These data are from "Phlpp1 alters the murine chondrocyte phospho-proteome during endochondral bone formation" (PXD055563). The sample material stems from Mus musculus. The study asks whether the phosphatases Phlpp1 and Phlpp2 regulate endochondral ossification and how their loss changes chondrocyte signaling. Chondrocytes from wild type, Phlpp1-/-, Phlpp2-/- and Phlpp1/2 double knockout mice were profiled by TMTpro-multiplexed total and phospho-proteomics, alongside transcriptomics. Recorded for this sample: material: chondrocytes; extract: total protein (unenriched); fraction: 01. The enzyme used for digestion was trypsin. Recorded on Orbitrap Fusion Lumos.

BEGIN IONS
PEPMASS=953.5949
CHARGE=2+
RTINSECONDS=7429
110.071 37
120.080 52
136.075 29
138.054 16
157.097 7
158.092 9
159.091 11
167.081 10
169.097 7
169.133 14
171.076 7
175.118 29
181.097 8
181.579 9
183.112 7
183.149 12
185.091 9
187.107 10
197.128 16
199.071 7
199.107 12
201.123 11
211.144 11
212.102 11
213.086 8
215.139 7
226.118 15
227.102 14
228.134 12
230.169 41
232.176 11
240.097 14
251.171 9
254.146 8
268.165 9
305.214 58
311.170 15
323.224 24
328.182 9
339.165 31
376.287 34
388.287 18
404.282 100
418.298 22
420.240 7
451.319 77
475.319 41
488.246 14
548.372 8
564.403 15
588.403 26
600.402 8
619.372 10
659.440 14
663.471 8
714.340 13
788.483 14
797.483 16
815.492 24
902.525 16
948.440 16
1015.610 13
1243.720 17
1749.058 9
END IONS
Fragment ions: 451.319 y1; 564.403 y2; 663.471 y3; 404.282 b1; 475.319 b2; 588.403 b3; 659.440 b4; 788.483 b5; 902.525 b6; 1015.610 b7; 1243.720 b9; 376.287 a1; 305.214 whole tag
Proposed peptide: (+304.21)-VAIAENLLDVIK(+304.21) (0.99)
Calculated monoisotopic mass: 1905.1796 Da; Precursor mass error: -2.3 ppm; Intensity explained: 37%; From protein: Protein ELYS (Ahctf1, Q8CJF7); Observed mass: 1905.175 Da